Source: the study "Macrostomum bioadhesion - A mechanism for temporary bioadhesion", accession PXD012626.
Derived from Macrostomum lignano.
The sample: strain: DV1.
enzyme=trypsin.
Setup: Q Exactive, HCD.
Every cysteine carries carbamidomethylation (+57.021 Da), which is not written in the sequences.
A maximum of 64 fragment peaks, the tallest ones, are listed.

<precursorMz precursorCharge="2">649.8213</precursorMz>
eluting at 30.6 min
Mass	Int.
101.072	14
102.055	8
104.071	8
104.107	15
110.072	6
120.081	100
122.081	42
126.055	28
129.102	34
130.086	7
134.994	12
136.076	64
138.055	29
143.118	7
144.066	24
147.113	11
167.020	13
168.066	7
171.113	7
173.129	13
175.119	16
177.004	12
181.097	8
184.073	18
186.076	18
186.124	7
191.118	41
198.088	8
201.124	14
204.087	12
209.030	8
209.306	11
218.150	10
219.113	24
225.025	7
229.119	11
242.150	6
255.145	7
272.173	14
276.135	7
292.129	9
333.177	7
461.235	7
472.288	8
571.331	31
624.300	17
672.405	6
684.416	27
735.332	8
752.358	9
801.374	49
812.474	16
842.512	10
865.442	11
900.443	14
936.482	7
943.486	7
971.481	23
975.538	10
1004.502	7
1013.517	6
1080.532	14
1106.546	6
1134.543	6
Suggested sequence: FAGSALQYQDAK (0.99)
Modifications: none
Elemental formula: C58H87N15O19
Calculated mass: 1297.6303 Da
Error: -1.7 ppm
Explained intensity: 40%
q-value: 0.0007
Observed mass: 1297.628 Da
Annotated peaks:
147.11: y1
218.15: y2
333.18: y3
461.24: y4
624.30: y5
752.36: y6
865.44: y7
936.48: y8
1080.53: y10
219.11: b2
276.14: b3
129.10: y1-H2O
130.09: y1-NH3
201.12: y2-NH3
735.33: y6-NH3
191.12: a2
101.07: immonium Q
120.08: immonium F
136.08: immonium Y